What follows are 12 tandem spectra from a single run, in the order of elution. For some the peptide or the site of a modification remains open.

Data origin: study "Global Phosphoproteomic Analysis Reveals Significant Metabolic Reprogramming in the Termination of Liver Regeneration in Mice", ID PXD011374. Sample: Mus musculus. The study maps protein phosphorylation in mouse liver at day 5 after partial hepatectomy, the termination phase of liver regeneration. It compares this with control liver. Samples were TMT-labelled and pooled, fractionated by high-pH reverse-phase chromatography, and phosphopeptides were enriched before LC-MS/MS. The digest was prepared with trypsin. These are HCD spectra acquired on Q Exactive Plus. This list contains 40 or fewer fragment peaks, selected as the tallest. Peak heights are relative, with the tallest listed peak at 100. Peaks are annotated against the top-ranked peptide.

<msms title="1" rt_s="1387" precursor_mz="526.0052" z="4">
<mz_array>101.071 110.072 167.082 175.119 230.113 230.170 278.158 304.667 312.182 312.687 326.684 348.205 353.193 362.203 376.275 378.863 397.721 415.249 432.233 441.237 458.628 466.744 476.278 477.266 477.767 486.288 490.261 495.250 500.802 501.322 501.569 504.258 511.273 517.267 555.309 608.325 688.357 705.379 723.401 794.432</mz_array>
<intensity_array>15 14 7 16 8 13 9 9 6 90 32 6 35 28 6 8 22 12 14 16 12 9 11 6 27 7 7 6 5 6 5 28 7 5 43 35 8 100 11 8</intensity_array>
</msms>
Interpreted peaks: 175.119 y1 +R, 312.182 y2 +H, 511.273 y4 +AQ, 608.325 y5 +P, 304.667 y5++, 705.379 y6 +P, 353.193 y6++, 415.249 b3 +[+229.1629]-AGG, 486.288 b4 +A, 688.357 y6-NH3, 555.309 b5-H3PO4, 723.401 b7-H3PO4, 794.432 b8-H3PO4, 230.113 TQ internal, 101.071 Imm-Q, 110.072 Imm-H, 230.170 tag ion
Candidate sequences:
* [+229.1629]-AGGAS[+79.9663]PAASSTTQPPAQHR, probability 0.99
Molecular formula: C81[13C]4H139N27[15N]O32P
Matched intensity: 48%

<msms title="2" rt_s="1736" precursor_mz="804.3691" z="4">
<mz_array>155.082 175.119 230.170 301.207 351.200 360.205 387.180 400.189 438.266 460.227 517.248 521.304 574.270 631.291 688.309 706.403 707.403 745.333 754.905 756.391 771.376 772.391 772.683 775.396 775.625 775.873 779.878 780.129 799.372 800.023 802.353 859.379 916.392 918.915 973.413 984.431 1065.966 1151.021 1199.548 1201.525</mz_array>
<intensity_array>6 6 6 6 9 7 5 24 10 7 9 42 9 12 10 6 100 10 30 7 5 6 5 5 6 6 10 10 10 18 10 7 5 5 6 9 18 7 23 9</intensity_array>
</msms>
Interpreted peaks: 175.119 y1 +R, 460.227 y6, 517.248 y7 +G, 574.270 y8 +G, 631.291 y9 +G, 688.309 y10 +G, 745.333 y11 +G, 802.353 y12 +G, 859.379 y13 +G, 916.392 y14 +G, 973.413 y15 +G, 918.915 y25++, 984.431 y26++ +M, 1065.966 y27++ +Y, 1151.021 y29++ +GI, 1199.548 y30++ +P, 800.023 y30+++, 301.207 b1 +[+229.1629]-A, 438.266 b2 +H, 521.304 b3-H3PO4, 799.372 b5-H2O, 360.205 b5-H3PO4++, 400.189 b5-H2O++, 779.878 precursor-H3PO4++++, 155.082 PG internal, 230.170 tag ion, 780.129 precursor-H3PO4++++ isotope
Candidate sequences:
* [+229.1629]-AHT[+79.9663]PTPGIYMGRPTHSGGGGGGGGGGGGGGGGGGR, probability 0.95
Molecular formula: C125[13C]4H202N46[15N]O46PS
Matched intensity: 60%

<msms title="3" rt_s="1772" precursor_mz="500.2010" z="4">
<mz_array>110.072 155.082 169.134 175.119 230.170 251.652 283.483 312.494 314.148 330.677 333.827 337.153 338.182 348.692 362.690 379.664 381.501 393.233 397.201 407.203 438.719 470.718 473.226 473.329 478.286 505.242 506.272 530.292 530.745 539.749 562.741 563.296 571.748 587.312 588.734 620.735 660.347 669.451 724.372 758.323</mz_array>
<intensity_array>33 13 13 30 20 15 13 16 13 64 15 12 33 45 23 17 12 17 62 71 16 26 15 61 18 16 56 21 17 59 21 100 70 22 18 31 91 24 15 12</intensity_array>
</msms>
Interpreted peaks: 175.119 y1 +R, 338.182 y2 +Y, 758.323 y6, 379.664 y6++, 393.233 b1 +[+229.1629]-Y, 530.292 b2 +H, 587.312 b3 +G, 724.372 b4 +H, 362.690 b4++, 620.735 b8++, 407.203 y3-H3PO4, 506.272 y4-H3PO4, 563.296 y5-H3PO4, 660.347 y6-H3PO4, 330.677 y6-H3PO4++, 397.201 b5-H3PO4++, 470.718 b6-H3PO4++, 571.748 b8-H3PO4++, 155.082 PG internal, 110.072 Imm-H, 230.170 tag ion
Candidate sequences:
* [+229.1629]-YHGHS[+79.9663]M[+15.9949]SDPGVS[+79.9663]YR, probability 0.98
Molecular formula: C76[13C]4H119N22[15N]O31P2S
Matched intensity: 66%

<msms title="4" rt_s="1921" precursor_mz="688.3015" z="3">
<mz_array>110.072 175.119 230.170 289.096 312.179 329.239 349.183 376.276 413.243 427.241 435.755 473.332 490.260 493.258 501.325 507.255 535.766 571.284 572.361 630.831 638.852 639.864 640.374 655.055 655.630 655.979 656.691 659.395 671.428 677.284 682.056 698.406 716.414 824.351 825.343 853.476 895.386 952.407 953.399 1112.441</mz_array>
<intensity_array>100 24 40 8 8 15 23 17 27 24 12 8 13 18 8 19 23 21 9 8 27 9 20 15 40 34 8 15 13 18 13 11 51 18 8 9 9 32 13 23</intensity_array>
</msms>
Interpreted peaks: 175.119 y1 +R, 349.183 y3 +SS, 329.239 b1 +[+229.1629]-V, 501.325 b3 +TA, 572.361 b4 +A, 659.395 b5 +S, 716.414 b6 +G, 853.476 b7 +H, 427.241 b7++, 507.255 b8++ +C[+57.0215], 535.766 b9++ +G, 571.284 b10++ +A, 677.284 y7-H3PO4, 824.351 y8-H3PO4, 895.386 y9-H3PO4, 952.407 y10-H3PO4, 1112.441 y11-H3PO4, 698.406 b6-H2O, 473.332 a3, 289.096 C[+57.0215]GA internal, 110.072 Imm-H, 230.170 tag ion
Candidate sequences:
* [+229.1629]-VTAASGHC[+57.0215]GAFSGS[+79.9663]DSSR, probability 0.65
* [+229.1629]-VTAASGHC[+57.0215]GAFS[+79.9663]GSDSSR, probability 0.30

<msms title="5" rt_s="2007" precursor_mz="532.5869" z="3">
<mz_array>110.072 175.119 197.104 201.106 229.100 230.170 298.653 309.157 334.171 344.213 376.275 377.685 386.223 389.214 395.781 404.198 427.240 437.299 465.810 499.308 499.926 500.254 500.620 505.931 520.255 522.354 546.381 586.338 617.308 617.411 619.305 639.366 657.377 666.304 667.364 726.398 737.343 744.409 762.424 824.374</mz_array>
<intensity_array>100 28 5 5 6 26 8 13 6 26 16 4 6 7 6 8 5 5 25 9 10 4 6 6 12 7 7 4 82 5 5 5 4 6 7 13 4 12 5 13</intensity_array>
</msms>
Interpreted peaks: 175.119 y1 +R, 389.214 y3 +VD, 520.255 y4 +M, 617.308 y5 +P, 309.157 y5++, 377.685 y6++ +H, 386.223 b2-H3PO4, 499.308 b3-H3PO4, 586.338 b4-H3PO4, 666.304 b4-H2O, 657.377 b5-H3PO4, 737.343 b5-H2O, 744.409 b6-H3PO4, 824.374 b6-H2O, 499.926 precursor-H3PO4+++, 201.106 PM-CO internal, 229.100 PM internal, 110.072 Imm-H, 230.170 tag ion
Candidate sequences:
* [+229.1629]-S[+79.9663]SLSASHPMVDR, probability 0.50
* [+229.1629]-SS[+79.9663]LSASHPMVDR, probability 0.45

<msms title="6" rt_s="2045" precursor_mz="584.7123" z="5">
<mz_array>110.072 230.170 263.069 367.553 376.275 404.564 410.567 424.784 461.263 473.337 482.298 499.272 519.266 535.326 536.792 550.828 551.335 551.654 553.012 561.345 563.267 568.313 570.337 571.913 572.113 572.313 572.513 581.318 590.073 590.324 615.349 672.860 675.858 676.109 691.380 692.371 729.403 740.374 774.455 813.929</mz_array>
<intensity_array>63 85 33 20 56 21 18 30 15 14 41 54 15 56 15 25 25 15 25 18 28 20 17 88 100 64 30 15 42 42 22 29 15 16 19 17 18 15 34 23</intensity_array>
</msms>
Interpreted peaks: 376.275 y1 +K[+229.1629], 424.784 y3++ +K[+229.1629]D, 482.298 y4++ +D, 550.828 y5++ +H, 367.553 y5+++, 615.349 y6++ +E, 410.567 y6+++, 672.860 y7++ +D, 729.403 y8++ +L, 563.267 b3 +[+229.1629]-M[+15.9949]AD, 499.272 b3-CH4SO, 571.913 precursor-CH4SO^5, 110.072 Imm-H, 230.170 tag ion, 551.335 y5++ isotope, 572.113 precursor-CH4SO^5 isotope, 572.313 precursor-CH4SO^5 2nd isotope, 572.513 precursor-CH4SO^5 3rd isotope
Candidate sequences:
* [+229.1629]-M[+15.9949]ADFHK[+229.1629]EELDEHDK[+229.1629]DK[+229.1629], probability 0.99
Molecular formula: C116[13C]16H207N27[15N]4O40S
Matched intensity: 61%

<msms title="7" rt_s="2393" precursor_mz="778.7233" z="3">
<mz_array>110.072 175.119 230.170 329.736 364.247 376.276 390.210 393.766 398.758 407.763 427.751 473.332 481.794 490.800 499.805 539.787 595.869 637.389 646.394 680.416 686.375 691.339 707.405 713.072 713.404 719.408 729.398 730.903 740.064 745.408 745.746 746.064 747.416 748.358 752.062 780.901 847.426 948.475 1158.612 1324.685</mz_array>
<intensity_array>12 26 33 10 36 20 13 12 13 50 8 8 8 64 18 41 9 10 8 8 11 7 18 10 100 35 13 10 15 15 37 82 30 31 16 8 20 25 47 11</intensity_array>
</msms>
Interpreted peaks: 175.119 y1 +R, 390.210 y3 +SQ, 691.339 y6 +TAE, 748.358 y7 +G, 847.426 y8 +V, 948.475 y9 +T, 1158.612 y11 +PL, 329.736 b2++ +[+229.1629]-K[+229.1629]A, 1324.685 y13-H3PO4, 364.247 b3-H3PO4++, 407.763 b4-H3PO4++, 539.787 b6-H3PO4++, 746.064 precursor-H3PO4+++, 230.170 tag ion
Candidate sequences:
* [+229.1629]-K[+229.1629]AS[+79.9663]SPS[+79.9663]PLTVGTAESQR, probability 0.65
* [+229.1629]-K[+229.1629]ASS[+79.9663]PS[+79.9663]PLTVGTAESQR, probability 0.30

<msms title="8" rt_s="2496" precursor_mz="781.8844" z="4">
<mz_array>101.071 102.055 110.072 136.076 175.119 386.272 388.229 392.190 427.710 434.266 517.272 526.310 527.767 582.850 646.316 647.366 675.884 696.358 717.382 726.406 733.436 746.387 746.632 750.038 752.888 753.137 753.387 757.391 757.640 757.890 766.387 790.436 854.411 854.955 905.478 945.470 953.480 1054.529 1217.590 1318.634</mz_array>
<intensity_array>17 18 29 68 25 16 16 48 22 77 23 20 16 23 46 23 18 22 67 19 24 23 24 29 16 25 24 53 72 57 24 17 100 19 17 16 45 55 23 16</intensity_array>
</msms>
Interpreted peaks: 175.119 y1 +R, 388.229 y3 +NV, 517.272 y4 +E, 646.316 y5 +E, 392.190 y6++ +H, 854.411 y7 +A, 427.710 y7++, 953.480 y8 +V, 1054.529 y9 +T, 527.767 y9++, 1217.590 y10 +Y, 1318.634 y11 +T, 386.272 b1 +[+229.1629]-R, 696.358 b10++, 434.266 b6-H3PO4++, 526.310 b8-H3PO4++, 582.850 b9-H3PO4++, 647.366 b10-H3PO4++, 675.884 b11-H3PO4++, 726.406 b12-H3PO4++, 766.387 b12-H2O++, 790.436 b13-H3PO4++, 854.955 b14-H3PO4++, 905.478 b15-H3PO4++, 945.470 b15-H2O++, 757.391 precursor-H3PO4++++, 101.071 Imm-Q, 102.055 Imm-E, 110.072 Imm-H, 136.076 Imm-Y, 757.640 precursor-H3PO4++++ isotope, 757.890 precursor-H3PO4++++ 2nd isotope
Candidate sequences:
* [+229.1629]-RPLTTS[+79.9663]PSLEGTQETYTVAHEENVR, probability 0.75
* [+229.1629]-RPLTT[+79.9663]SPSLEGTQETYTVAHEENVR, probability 0.10
* [+229.1629]-RPLT[+79.9663]TSPSLEGTQETYTVAHEENVR, probability 0.10

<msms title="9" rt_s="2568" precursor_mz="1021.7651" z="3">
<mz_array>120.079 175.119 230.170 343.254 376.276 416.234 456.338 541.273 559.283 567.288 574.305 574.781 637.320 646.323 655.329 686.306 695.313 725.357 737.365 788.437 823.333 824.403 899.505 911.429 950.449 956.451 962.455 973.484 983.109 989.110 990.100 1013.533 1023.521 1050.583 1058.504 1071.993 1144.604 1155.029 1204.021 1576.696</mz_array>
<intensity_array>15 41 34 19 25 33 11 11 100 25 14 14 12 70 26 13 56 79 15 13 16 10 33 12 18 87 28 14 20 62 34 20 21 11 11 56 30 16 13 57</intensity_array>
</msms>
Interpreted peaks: 175.119 y1 +R, 559.283 y5, 823.333 y7 +PS[+79.9663], 416.234 b2 +[+229.1629]-AD, 574.305 b4 +SA, 737.365 b5 +Y, 824.403 b6 +S, 911.429 b7 +S, 1058.504 b8 +F, 1576.696 b14, 541.273 y5-H2O, 725.357 y7-H3PO4, 695.313 y12-H3PO4++, 1071.993 b19-H3PO4++, 1204.021 b21-H3PO4++, 989.110 precursor-H3PO4+++, 120.079 Imm-F, 230.170 tag ion
Candidate sequences:
* [+229.1629]-ADSAYSSFSTASGDPETRT[+79.9663]PS[+79.9663]PGTER, probability 0.85
* none of these, probability 0.15
Molecular formula: C118[13C]4H190N33[15N]O54P2
Matched intensity: 53%

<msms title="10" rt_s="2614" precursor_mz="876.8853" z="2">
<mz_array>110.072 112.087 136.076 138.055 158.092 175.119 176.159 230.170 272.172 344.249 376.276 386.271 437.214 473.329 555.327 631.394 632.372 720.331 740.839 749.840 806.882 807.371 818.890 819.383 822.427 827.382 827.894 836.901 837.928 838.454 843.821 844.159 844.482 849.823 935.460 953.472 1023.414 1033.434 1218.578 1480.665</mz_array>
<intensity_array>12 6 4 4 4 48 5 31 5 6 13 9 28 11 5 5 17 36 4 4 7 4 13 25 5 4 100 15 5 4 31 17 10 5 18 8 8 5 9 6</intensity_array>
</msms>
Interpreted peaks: 175.119 y1 +R, 437.214 y3 +FD, 720.331 y6 +APD, 1023.414 y9 +MGD, 386.271 b1 +[+229.1629]-R, 1033.434 b6, 158.092 y1-NH3, 632.372 b3-H3PO4, 935.460 b6-H3PO4, 1218.578 b9-H3PO4, 1480.665 b11-H3PO4, 740.839 b11-H3PO4++, 827.894 precursor-H3PO4++, 112.087 Imm-R-NH3, 136.076 Imm-Y, 230.170 tag ion
Candidate sequences:
* [+229.1629]-RYT[+79.9663]MGDAPDFDR, probability 0.90
Molecular formula: C69[13C]4H111N19[15N]O26PS
Matched intensity: 60%

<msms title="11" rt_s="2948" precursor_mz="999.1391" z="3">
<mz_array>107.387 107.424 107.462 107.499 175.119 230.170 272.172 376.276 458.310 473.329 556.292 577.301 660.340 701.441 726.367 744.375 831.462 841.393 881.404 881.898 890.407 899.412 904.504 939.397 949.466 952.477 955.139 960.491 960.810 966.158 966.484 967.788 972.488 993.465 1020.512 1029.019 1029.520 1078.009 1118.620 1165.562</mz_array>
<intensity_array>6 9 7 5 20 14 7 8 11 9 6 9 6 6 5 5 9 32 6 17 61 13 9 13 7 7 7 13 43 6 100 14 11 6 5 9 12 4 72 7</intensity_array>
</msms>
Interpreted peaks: 175.119 y1 +R, 458.310 y4 +AIV, 1118.620 y10, 1078.009 y18++, 726.367 b4, 841.393 b5 +D, 577.301 b7++ +RR, 939.397 b13++, 1029.019 y18-H3PO4++, 660.340 b9-H3PO4++, 890.407 b13-H3PO4++, 966.484 precursor-H3PO4+++, 993.465 precursor-NH3+++, 230.170 tag ion, 1029.520 y18-H3PO4++ isotope
Candidate sequences:
* [+229.1629]-GYFEDRRPS[+79.9663]ANC[+57.0215]DPYAVTEAIVR, probability 0.90
Molecular formula: C124[13C]4H197N35[15N]O43PS
Matched intensity: 61%

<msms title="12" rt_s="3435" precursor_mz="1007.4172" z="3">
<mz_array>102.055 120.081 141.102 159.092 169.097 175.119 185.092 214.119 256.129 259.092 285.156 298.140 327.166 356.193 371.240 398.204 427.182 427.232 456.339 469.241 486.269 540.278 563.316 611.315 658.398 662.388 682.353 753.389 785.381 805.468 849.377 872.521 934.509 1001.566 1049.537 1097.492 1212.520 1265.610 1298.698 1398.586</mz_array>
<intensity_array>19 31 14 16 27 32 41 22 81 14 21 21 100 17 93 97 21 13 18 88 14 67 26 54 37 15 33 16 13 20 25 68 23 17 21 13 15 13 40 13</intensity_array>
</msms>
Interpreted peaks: 175.119 y1 +R, 371.240 y3 +PV, 486.269 y4 +D, 849.377 y7 +SM[+15.9949]E, 1097.492 y9 +TF, 1212.520 y10 +D, 1398.586 y12 +DA, 185.092 b2 +[+42.0106]-AA, 256.129 b3 +A, 327.166 b4 +A, 398.204 b5 +A, 469.241 b6 +A, 540.278 b7 +A, 611.315 b8 +A, 682.353 b9 +A, 753.389 b10 +A, 785.381 y7-CH4SO, 214.119 AAA internal, 285.156 AAAA internal, 102.055 Imm-E, 120.081 Imm-F, 159.092 Imm-W
Candidate sequences:
* [+42.0106]-AAAAAAAAAAAAGDS[+79.9663]DSWDADTFSM[+15.9949]EDPVR, probability 0.50
* [+42.0106]-AAAAAAAAAAAAGDSDS[+79.9663]WDADTFSM[+15.9949]EDPVR, probability 0.50